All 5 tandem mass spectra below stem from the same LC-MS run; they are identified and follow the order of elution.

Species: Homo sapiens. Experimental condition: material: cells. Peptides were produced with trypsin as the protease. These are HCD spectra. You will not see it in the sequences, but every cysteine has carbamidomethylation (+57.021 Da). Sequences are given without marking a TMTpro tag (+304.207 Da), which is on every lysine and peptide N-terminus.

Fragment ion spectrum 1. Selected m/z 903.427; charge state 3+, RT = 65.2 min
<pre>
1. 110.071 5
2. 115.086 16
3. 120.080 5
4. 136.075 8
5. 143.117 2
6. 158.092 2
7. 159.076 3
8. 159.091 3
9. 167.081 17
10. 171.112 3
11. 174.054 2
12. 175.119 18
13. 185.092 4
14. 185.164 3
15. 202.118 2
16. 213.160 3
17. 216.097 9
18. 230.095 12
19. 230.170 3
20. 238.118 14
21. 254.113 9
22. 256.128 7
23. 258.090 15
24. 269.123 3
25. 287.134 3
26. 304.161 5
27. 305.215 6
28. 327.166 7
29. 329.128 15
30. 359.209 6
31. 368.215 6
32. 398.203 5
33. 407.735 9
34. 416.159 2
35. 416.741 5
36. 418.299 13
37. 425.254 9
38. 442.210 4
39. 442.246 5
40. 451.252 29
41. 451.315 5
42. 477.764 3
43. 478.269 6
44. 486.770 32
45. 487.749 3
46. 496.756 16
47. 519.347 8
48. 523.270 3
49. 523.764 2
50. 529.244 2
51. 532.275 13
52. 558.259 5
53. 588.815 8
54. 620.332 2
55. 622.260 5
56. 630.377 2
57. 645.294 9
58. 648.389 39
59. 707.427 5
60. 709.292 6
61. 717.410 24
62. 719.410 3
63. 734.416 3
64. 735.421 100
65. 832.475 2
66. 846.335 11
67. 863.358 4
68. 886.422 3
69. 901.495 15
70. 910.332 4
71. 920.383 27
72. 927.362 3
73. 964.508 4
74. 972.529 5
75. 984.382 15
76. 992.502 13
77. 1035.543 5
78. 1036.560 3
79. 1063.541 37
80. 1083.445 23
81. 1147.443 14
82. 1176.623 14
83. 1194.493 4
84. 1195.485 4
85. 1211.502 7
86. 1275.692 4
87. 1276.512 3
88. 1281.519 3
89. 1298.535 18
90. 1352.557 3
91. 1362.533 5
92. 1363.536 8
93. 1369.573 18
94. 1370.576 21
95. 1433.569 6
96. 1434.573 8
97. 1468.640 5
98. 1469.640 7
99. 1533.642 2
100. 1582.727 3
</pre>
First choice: LTESPCALVASQYGW(diox)SGNM(ox)ER
Estimated confidence: highly likely, 90%
Annotated peaks: {"Imm-Y": 136.075, "y1-NH3": 158.092, "Imm-W": 159.091, "y1": 175.119, "y2-NH3": 287.134, "y2": 304.161, "whole tag": 305.215, "internal-PCA": 329.128, "internal-SPCA": 416.159, "b1": 418.299, "internal-PCAL": 442.210, "b2": 519.347, "y5-CH4SO": 558.259, "y5": 622.260, "b3-H2O": 630.377, "y6-CH4SO": 645.294, "b3": 648.389, "a4": 707.427, "y6": 709.292, "b4-H2O": 717.410, "b4": 735.421, "b5": 832.475, "y7-CH4SO": 863.358, "y7-NH3": 910.332, "y8-CH4SO": 920.383, "y7": 927.362, "a6": 964.508, "y8": 984.382, "b6": 992.502, "a7": 1035.543, "b7": 1063.541, "y9-CH4SO": 1083.445, "y9": 1147.443, "b8": 1176.623, "y10-CH4SO": 1211.502, "b9": 1275.692, "y11-CH4SO": 1298.535, "y11": 1362.533, "y11 isotope": 1363.536, "y12-CH4SO": 1369.573, "y12-CH4SO isotope": 1370.576, "y12": 1433.569, "y12 isotope": 1434.573, "y13-CH4SO": 1468.640, "y13-CH4SO isotope": 1469.640}

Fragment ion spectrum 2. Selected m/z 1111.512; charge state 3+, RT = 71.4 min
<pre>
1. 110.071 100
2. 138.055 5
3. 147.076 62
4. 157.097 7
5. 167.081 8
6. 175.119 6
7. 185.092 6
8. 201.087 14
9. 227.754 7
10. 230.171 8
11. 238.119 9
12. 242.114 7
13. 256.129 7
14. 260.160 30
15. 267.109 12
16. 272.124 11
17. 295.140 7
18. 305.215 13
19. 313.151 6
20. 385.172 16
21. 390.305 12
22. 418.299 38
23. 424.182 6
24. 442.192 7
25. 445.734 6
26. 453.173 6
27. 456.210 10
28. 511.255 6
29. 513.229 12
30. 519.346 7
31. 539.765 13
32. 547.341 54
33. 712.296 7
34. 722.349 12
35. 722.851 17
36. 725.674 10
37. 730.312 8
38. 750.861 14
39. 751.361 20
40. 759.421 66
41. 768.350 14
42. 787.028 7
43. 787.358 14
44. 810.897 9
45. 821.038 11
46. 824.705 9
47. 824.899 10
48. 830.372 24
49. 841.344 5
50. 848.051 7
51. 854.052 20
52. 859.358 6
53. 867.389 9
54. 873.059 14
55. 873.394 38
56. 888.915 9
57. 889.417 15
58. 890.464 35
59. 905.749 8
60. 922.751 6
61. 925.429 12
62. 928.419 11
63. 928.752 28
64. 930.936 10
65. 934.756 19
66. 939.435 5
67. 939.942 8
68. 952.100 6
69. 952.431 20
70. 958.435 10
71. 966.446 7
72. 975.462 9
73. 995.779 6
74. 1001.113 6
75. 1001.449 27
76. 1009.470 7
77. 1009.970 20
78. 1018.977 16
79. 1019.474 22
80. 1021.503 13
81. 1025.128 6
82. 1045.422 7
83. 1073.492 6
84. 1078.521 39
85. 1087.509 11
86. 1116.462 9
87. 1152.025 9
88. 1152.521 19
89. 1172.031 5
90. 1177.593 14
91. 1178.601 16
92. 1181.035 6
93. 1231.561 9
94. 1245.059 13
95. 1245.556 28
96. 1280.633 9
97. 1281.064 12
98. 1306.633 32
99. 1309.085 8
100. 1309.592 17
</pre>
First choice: IEPDMMGVEHGFETASHEGEAGPSAEALQ isolated at M+2
Estimated confidence: almost certain, 99%
Annotated peaks: {"Imm-H": 110.071, "y1": 147.076, "internal-PSA-H2O": 238.119, "internal-GPS": 242.114, "internal-PSA": 256.129, "y2": 260.160, "internal-AEA": 272.124, "whole tag": 305.215, "internal-AGPS": 313.151, "internal-PSAE": 385.172, "a1": 390.305, "b1": 418.299, "internal-HEGE": 453.173, "internal-PSAEA": 456.210, "a2": 519.346, "b2": 547.341, "b10²⁺": 722.349, "b10²⁺ isotope": 722.851, "b11²⁺": 750.861, "b11²⁺ isotope": 751.361, "b4": 759.421, "b13²⁺": 888.915, "b13²⁺ isotope": 889.417, "b5": 890.464, "b14²⁺": 939.435, "b14²⁺ isotope": 939.942, "b16-H2O²⁺": 1009.470, "b16-H2O²⁺ isotope": 1009.970, "b6": 1021.503, "b7": 1078.521, "b8": 1177.593, "b8 isotope": 1178.601, "b9": 1306.633}

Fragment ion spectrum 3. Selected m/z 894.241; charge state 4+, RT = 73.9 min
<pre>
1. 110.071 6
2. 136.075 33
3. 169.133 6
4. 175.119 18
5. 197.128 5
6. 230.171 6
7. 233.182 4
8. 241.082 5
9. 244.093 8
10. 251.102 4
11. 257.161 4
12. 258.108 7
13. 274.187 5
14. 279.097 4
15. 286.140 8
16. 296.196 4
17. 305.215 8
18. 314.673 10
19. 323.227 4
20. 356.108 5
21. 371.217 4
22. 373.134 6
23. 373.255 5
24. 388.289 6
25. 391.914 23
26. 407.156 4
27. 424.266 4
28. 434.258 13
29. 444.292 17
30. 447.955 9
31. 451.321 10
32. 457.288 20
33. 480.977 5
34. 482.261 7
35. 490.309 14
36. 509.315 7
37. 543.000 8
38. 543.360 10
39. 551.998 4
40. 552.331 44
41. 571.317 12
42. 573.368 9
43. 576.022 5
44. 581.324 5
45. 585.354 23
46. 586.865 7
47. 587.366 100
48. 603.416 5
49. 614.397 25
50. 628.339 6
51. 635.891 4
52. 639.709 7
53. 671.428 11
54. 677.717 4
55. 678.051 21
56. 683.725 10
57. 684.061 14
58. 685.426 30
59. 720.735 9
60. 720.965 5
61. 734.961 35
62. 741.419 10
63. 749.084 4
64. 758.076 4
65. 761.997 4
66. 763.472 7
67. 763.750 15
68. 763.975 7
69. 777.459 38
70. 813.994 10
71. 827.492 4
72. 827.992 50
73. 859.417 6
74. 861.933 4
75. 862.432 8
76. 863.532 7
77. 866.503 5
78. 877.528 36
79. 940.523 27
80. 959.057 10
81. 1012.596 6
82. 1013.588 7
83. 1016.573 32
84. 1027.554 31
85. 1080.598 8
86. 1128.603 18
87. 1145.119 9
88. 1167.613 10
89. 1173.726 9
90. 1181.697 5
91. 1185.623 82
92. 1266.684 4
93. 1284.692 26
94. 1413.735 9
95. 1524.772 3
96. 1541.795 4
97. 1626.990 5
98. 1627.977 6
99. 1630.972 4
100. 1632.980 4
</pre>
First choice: EHGLKPVVGEVYDQEVGTSYYAVAVVR isolated at M+1
Estimated confidence: almost certain, 99%
Annotated peaks: {"Imm-H": 110.071, "Imm-Y": 136.075, "internal-PV-CO": 169.133, "y1": 175.119, "internal-PV": 197.128, "internal-DQ": 244.093, "internal-SY": 251.102, "y2-NH3": 257.161, "internal-QE": 258.108, "y2": 274.187, "internal-YD": 279.097, "internal-VGE": 286.140, "internal-PVV": 296.196, "whole tag": 305.215, "b3²⁺": 314.673, "b4²⁺": 371.217, "internal-DQE": 373.134, "y3": 373.255, "b5³⁺": 391.914, "internal-YDQ": 407.156, "b6³⁺": 424.266, "b1": 434.258, "y4": 444.292, "b7³⁺": 457.288, "internal-PVVGE": 482.261, "b8³⁺": 490.309, "b9³⁺": 509.315, "y5": 543.360, "b10³⁺": 552.331, "b2": 571.317, "b11³⁺": 585.354, "b5²⁺": 587.366, "internal-GLK": 603.416, "y6": 614.397, "b3": 628.339, "b6²⁺": 635.891, "b12³⁺": 639.709, "b13³⁺": 678.051, "b7²⁺": 685.426, "b14³⁺": 720.735, "b8²⁺": 734.961, "b4": 741.419, "b9²⁺": 763.472, "b15³⁺": 763.750, "b9²⁺ isotope": 763.975, "y7": 777.459, "b10²⁺": 827.992, "b11²⁺": 877.528, "y8": 940.523, "b12²⁺": 959.057, "b13²⁺": 1016.573, "y9": 1027.554, "b14²⁺": 1080.598, "y10": 1128.603, "b15²⁺": 1145.119, "y11-H2O": 1167.613, "b5": 1173.726, "y11": 1185.623, "y12-H2O": 1266.684, "y12": 1284.692, "y13": 1413.735, "y14-NH3": 1524.772, "y14": 1541.795}

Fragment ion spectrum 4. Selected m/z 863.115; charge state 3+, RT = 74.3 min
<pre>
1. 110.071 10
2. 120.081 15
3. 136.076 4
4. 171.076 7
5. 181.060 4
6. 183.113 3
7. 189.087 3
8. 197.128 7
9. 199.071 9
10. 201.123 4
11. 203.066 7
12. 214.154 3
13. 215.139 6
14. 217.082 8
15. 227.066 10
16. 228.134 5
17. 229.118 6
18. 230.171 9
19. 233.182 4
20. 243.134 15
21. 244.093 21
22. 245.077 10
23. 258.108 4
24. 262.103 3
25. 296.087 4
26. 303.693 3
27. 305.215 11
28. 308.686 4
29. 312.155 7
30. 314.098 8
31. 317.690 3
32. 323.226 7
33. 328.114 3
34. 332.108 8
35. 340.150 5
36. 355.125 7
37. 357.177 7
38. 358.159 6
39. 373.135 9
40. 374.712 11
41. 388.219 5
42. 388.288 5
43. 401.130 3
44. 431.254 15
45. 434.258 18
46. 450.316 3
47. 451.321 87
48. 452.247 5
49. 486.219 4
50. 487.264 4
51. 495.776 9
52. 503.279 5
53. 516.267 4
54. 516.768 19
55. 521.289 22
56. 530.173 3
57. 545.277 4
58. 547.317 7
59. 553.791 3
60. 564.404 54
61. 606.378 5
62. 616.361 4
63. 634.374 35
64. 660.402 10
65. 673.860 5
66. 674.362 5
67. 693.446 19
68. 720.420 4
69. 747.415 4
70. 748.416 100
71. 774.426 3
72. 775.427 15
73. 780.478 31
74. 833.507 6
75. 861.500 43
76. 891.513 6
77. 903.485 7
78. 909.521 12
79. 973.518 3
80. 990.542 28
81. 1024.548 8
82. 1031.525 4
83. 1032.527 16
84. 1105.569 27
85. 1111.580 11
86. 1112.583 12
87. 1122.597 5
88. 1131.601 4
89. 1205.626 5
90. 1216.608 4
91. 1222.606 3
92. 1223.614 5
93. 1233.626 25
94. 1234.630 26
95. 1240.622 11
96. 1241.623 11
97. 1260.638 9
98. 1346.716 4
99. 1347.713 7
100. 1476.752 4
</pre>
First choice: ESLNLEDQIESDESELK isolated at M+1
Estimated confidence: almost certain, 99%
Annotated peaks: {"internal-SL-H2O": 183.113, "internal-ES-CO": 189.087, "internal-ES-H2O": 199.071, "internal-SL": 201.123, "internal-SD": 203.066, "internal-LE-CO": 215.139, "internal-ES": 217.082, "internal-ED-H2O": 227.066, "internal-LN": 228.134, "internal-LE": 243.134, "internal-DQ": 244.093, "internal-ED": 245.077, "whole tag": 305.215, "internal-ESD-H2O": 314.098, "internal-ESD": 332.108, "internal-LED-H2O": 340.150, "internal-EDQ-H2O": 355.125, "internal-NLE": 357.177, "internal-LED": 358.159, "internal-EDQ": 373.135, "b1": 434.258, "y1": 451.321, "internal-LEDQ": 486.219, "b2-H2O": 503.279, "b2": 521.289, "y2": 564.404, "a3": 606.378, "b3-H2O": 616.361, "b3": 634.374, "y3": 693.446, "a4": 720.420, "b4": 748.416, "y4": 780.478, "a5": 833.507, "b5": 861.500, "y5-H2O": 891.513, "y5": 909.521, "b6-NH3": 973.518, "b6": 990.542, "y6": 1024.548, "b7": 1105.569, "y7": 1111.580, "y7 isotope": 1112.583, "a8": 1205.626, "b8-NH3": 1216.608, "y8-H2O": 1222.606, "y8-H2O isotope": 1223.614, "b8": 1233.626, "b8 isotope": 1234.630, "y8": 1240.622, "y8 isotope": 1241.623, "b9": 1346.716, "b9 isotope": 1347.713}

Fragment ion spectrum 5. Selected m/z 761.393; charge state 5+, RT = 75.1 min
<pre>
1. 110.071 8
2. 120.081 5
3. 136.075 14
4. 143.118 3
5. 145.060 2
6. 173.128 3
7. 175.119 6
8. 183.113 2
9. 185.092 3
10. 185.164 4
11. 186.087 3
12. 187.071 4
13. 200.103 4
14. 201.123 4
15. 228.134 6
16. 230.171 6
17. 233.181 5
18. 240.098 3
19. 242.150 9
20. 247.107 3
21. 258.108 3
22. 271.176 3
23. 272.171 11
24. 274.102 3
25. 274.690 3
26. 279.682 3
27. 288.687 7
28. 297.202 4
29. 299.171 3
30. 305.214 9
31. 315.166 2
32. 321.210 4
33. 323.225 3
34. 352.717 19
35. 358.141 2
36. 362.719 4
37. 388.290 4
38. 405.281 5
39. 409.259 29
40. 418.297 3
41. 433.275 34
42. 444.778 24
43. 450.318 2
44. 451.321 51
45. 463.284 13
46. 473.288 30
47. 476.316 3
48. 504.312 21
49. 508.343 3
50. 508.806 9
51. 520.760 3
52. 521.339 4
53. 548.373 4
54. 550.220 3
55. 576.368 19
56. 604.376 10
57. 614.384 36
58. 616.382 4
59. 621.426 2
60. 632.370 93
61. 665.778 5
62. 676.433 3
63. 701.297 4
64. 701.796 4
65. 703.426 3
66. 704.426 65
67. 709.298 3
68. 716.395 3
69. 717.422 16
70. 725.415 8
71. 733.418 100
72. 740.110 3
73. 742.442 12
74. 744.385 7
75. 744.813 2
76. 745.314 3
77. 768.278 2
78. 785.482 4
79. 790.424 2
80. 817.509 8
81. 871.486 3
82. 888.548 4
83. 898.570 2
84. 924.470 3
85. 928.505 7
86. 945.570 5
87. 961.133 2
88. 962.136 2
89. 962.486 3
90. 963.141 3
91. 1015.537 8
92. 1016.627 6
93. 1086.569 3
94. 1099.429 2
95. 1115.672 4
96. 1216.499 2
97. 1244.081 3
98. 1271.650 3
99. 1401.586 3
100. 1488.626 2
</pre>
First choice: GTLQLAGAVISPSDEDSHTFTVNAASGEQYK isolated at M+1
Estimated confidence: almost certain, 98%
Annotated peaks: {"Imm-H": 110.071, "Imm-F": 120.081, "Imm-Y": 136.075, "internal-AGA": 200.103, "internal-GAV": 228.134, "internal-LAG": 242.150, "internal-SGE": 274.102, "internal-AGAV": 299.171, "whole tag": 305.214, "internal-TVN": 315.166, "y1": 451.321, "b2": 463.284, "a3": 548.373, "b3": 576.368, "y2": 614.384, "a4": 676.433, "b4": 704.426, "y3-NH3": 725.415, "y3": 742.442, "b5": 817.509, "y4": 871.486, "b6": 888.548, "y5": 928.505, "b7": 945.570, "y6": 1015.537, "y7": 1086.569, "b9": 1115.672, "y20²⁺": 1244.081, "y9": 1271.650}